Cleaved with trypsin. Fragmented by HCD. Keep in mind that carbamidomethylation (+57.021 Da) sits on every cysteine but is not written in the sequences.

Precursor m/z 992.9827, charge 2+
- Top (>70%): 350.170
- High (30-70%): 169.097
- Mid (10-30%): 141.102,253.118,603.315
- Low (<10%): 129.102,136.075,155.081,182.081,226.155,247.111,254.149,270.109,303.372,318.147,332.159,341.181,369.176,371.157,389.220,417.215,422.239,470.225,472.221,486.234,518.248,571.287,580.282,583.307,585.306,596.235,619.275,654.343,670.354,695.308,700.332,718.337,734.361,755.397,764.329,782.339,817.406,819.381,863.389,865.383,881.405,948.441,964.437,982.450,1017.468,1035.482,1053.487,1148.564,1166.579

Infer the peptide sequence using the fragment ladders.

Precursor m/z 992.9827, charge 2+, neutral mass 1983.951 Da.

The y series goes from the C-terminus, and its starting value is water plus a proton (19.018):
y1 182.081: +163.063 = Y
y2 253.118: +71.037 = A
y3 350.170: +97.052 = P
y 603.315: +253.145 = a gap that could be P + R
y 718.337: +115.022 = D
y 819.381: +101.044 = T
From the last y ion to the whole peptide (MH+): 1165.58 = a stretch that the mass alone does not identify

Take a proton (1.007) as the start and read the b series from the N-terminus:
b2 247.111: +246.104 = a gap that could be M(+15.99) + V
b3 318.147: +71.036 = A
b4 417.215: +99.068 = V
b5 580.282: +163.067 = Y
b6 695.308: +115.026 = D
b7 782.339: +87.031 = S
b8 881.405: +99.066 = V
b9 982.450: +101.045 = T
b10 1053.487: +71.037 = A
b11 1166.579: +113.092 = L/I

What the steps support is (246.104 Da)AVYDSVTALTD(253.145 Da)PAY; they leave the rest open. Mass does not tell L from I, so L stands for either.

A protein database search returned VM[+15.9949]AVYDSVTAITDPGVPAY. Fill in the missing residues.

VM[+15.9949] weighs 246.104, for the gap of 246.104.
PGV weighs 253.143, for the gap of 253.145.
The peptide's calculated mass is 1983.950 Da.

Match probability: 0.99
Fragment assignments: 182.081 -> y1+ | 253.118 -> y2+ | 350.170 -> y3+ | 603.315 -> y6+ | 718.337 -> y7+ | 819.381 -> y8+ | 247.111 -> b2+ | 318.147 -> b3+ | 417.215 -> b4+ | 580.282 -> b5+ | 695.308 -> b6+ | 782.339 -> b7+ | 881.405 -> b8+ | 982.450 -> b9+ | 1053.487 -> b10+ | 1166.579 -> b11+ | 332.159 -> y3-H2O+ | 700.332 -> y7-H2O+ | 254.149 -> b3-CH4SO+ | 764.329 -> b7-H2O+ | 817.406 -> b8-CH4SO+ | 863.389 -> b8-H2O+ | 964.437 -> b9-H2O+ | 1035.482 -> b10-H2O+ | 1148.564 -> b11-H2O+ | 389.220 -> a4+ | 141.102 -> int. PA-CO | 155.081 -> int. PG | 169.097 -> int. PA | 270.109 -> int. DPG | 369.176 -> int. DPGV | 371.157 -> int. TDPG | 422.239 -> int. PGVPA | 136.075 -> Imm-Y